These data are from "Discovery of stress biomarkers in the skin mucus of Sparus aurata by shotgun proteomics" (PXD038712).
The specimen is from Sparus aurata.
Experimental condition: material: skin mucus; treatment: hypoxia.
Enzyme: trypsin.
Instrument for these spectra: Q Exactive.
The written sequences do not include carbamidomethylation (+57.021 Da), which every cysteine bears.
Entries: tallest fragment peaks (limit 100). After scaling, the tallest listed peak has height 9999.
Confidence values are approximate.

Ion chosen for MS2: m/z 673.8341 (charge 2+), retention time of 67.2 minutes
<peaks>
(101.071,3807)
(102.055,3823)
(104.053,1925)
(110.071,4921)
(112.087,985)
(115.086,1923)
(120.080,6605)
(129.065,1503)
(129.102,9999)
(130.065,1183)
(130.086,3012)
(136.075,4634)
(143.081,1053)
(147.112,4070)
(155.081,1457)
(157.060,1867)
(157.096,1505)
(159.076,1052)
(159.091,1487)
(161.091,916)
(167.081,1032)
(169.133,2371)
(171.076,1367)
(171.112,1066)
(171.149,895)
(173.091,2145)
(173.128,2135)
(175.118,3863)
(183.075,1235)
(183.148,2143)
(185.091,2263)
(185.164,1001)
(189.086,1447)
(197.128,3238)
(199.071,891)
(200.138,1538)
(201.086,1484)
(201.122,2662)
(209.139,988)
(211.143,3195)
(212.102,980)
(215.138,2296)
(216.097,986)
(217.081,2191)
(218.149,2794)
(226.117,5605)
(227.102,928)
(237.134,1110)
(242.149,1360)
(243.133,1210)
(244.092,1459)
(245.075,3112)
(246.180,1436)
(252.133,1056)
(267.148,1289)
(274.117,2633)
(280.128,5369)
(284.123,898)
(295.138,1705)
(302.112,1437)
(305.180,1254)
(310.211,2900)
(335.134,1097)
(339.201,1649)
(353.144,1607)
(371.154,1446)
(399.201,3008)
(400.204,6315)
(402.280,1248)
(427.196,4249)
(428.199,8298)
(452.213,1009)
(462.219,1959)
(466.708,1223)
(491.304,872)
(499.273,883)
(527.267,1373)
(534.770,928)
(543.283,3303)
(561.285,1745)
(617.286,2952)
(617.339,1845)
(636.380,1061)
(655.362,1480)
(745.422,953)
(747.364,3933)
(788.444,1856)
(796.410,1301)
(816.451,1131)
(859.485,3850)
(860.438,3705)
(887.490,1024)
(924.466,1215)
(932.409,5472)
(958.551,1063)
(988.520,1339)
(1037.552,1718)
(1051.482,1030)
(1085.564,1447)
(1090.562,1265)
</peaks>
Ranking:
- SSSPQIWVDEAK, 0.99
Formula: C59H91N15O21 | Precursor error: +1.7 ppm | Explained intensity: 24% | Bonds covered: 7 of 11 | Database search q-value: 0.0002
Labelled peaks:
imm. Q: 101.071
imm. E: 102.055
y1-H2O: 129.102
y1-NH3: 130.086
y1: 147.112
b2-H2O: 157.060
imm. W: 159.091
y2-H2O: 200.138
y2-NH3: 201.122
y2: 218.149
b3-H2O: 244.092
y4: 462.219
y9-NH3²⁺: 534.770
y9²⁺: 543.283
y5: 561.285
y6: 747.364
y7: 860.438
y9: 1085.564